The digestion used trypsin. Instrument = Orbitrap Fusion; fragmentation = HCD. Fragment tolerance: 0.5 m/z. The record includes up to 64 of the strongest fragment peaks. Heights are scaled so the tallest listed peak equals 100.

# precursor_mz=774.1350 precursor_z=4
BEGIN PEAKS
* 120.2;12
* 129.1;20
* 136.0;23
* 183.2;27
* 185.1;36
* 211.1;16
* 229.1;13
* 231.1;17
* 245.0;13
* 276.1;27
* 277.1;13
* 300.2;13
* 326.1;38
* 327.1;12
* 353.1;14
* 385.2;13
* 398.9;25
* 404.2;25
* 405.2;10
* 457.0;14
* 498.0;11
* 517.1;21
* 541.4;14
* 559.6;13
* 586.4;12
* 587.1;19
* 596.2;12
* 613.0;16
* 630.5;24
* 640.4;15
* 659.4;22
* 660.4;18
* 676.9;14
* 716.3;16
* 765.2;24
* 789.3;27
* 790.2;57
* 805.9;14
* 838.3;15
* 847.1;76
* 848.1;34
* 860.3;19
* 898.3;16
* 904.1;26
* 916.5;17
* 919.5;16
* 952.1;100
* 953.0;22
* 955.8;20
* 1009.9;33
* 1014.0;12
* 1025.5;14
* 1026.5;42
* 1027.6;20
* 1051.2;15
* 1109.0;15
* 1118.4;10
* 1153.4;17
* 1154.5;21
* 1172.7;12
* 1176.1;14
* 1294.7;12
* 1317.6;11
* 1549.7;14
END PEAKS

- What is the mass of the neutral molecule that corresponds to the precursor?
  The neutral mass is 3092.511 Da, from (m/z − 1.00728) × 4.

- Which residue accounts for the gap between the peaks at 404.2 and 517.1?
  The separation is 112.9, consistent with leucine or isoleucine (L/I) at residue mass 113.1.

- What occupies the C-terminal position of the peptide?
  It is lysine (K).

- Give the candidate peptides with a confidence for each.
  FQQLLDDESDPLDFLYQSAVEVTHRK
P(correct): 99%

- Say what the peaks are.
    129.1 y(1)-H2O+
  136.0 Imm-Y
  276.1 b(2)+
  385.2 y(6)++
  404.2 b(3)+
  517.1 b(4)+
  541.4 y(4)+
  630.5 b(5)+
  640.4 y(5)+
  659.4 y(11)++
  789.3 y(13)++
  847.1 y(14)++
  860.3 b(7)+
  952.1 y(16)++
  1009.9 y(17)++
  1025.5 b(17)-H2O++
  1026.5 y(9)+
  1027.6 y(9)+ 13C
  1154.5 y(10)+
  1317.6 y(11)+